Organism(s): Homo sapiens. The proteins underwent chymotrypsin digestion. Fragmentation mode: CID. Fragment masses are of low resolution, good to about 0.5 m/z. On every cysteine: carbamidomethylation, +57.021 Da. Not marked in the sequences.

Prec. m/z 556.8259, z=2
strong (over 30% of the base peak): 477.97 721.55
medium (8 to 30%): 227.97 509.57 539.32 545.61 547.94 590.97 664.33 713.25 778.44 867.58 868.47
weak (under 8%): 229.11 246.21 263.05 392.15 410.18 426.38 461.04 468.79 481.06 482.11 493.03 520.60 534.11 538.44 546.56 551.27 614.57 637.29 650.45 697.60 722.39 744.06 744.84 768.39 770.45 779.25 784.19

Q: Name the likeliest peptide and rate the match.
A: ASPSGVRLVGGL
Estimated probability: 99%
Competing matches: n/a

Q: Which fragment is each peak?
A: y3 246.21, y7 713.25, y8 770.45, y10^2 477.97, b8 768.39, b9 867.58, b7-18 637.29, a3 or y3-18 227.97, p-18^2 547.94, b9+i 868.47

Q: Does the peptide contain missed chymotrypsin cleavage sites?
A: Count: 1. Location: after L8.

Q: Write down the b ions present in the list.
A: b8 and b9.

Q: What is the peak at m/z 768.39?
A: m/z 768.39 is due to b8, that is, the first 8 residues (ASPSGVRL), charge 1+.